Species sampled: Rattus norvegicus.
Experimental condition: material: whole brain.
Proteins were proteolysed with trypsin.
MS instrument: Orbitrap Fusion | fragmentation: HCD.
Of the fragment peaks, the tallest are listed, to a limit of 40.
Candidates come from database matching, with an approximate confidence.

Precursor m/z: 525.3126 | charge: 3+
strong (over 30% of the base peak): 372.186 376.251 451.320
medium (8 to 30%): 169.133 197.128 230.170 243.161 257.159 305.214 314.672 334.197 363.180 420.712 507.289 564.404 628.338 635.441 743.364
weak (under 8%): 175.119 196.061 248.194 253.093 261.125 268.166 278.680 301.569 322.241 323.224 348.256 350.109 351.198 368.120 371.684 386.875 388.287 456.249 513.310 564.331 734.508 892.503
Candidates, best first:
#1 (+304.21)-AHDDPVALK(+304.21) (near certain, 99%)
Calculated monoisotopic mass: 1572.9121 Da
Error: +2.5 ppm
Cleavages seen: 8 of 8
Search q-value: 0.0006
From protein: Bifunctional heparan sulfate N-deacetylase/N-sulfotransferase 1 (Ndst1, Q02353)
Residues: 719-727
Protein's organism: Rattus norvegicus
Neutral mass: 1572.916 Da
Order not shown by the fragments: none
Fragment matches: 169.133: PV-CO internal; 197.128: PV internal; 253.093: HD internal; 257.159: b2(2+); 268.166: PVA internal; 305.214: tag ion; 314.672: b3(2+); 348.256: a1; 363.180: b4-H2O(2+); 368.120: HDD internal; 372.186: b4(2+); 376.251: b1; 420.712: b5(2+); 451.320: y1; 513.310: b2; 564.404: y2; 628.338: b3; 635.441: y3; 734.508: y4; 743.364: b4